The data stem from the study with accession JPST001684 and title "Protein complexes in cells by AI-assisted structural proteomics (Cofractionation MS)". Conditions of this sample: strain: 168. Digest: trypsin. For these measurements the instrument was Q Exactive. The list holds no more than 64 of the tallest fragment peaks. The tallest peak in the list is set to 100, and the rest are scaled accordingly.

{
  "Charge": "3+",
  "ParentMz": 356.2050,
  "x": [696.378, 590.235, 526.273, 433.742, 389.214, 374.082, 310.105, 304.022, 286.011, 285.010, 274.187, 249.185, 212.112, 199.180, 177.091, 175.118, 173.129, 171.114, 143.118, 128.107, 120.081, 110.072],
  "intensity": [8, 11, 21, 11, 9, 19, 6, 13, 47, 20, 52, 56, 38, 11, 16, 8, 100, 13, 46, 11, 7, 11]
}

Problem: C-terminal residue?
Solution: Arginine, symbol R.

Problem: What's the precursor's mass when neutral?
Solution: 1065.593 Da, found by subtracting 1.00728 from the m/z and multiplying the difference by 3.

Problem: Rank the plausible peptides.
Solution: SIGLGIHDVR
Probability: 0.99

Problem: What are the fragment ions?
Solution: 110.072 -> Imm-H, 143.118 -> internal-IG-CO, 171.114 -> internal-IG, 173.129 -> a2, 175.118 -> y1, 274.187 -> y2, 389.214 -> y3, 433.742 -> y8²⁺, 526.273 -> y4, 696.378 -> y6

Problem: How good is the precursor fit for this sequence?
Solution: The calculated value is m/z 356.2050, and the resulting error is +0.1 ppm.

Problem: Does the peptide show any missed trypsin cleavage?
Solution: No.